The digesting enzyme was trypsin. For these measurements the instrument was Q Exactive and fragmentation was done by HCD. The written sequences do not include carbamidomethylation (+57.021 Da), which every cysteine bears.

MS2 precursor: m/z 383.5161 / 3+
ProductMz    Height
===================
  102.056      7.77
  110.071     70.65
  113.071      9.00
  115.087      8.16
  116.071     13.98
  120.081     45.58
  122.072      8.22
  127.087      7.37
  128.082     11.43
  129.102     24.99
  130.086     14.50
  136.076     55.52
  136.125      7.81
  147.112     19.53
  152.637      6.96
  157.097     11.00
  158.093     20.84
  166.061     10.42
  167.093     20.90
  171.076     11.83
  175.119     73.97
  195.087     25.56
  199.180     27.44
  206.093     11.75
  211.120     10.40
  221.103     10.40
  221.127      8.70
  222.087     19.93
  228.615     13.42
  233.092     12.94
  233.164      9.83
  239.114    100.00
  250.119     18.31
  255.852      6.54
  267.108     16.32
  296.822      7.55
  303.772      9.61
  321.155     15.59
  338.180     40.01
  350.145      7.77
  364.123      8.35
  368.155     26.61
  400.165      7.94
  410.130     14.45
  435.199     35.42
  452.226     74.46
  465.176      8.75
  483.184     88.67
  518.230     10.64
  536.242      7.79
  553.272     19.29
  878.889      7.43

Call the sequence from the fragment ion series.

The uncharged mass of the precursor at m/z 383.5161 (3+) is 1147.526 Da.

y ions in order from the C-terminus, measured from water plus a proton (19.018):
y1 175.119: +156.101 = R
y2 338.180: +163.061 = Y
y3 452.226: +114.046 = N
y4 553.272: +101.046 = T
From the final y ion to the whole peptide (MH+): 595.26 = residues left unassigned

The b ladder begins at 1.007 (a proton) and is read from the N-terminus:
b2 239.114: +238.107 = possibly H + T
b3 368.155: +129.041 = E
b4 483.184: +115.029 = D

b 483.184 plus y 553.272 differs from the neutral mass plus two protons by 113.09 = L/I

Partial sequence: [gap 238.107]EDLTNYR. Leu and Ile weigh the same, so both are written L.

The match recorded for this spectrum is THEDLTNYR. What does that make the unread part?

Gap 238.107 -> TH (238.107)
Its calculated mass is 1147.526 Da, and the precursor gives 1147.526.

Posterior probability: 99%
Ions assigned: Imm-E 102.06 | Imm-H 110.07 | Imm-Y 136.08 | y1-NH3 158.09 | y1 175.12 | a2 211.12 | b2-H2O 221.10 | b4-H2O++ 233.09 | b2 239.11 | HE internal 267.11 | y2-NH3 321.16 | y2 338.18 | b3-H2O 350.15 | b3 368.16 | y3-NH3 435.20 | y3 452.23 | b4-H2O 465.18 | b4 483.18 | y4-NH3 536.24 | y4 553.27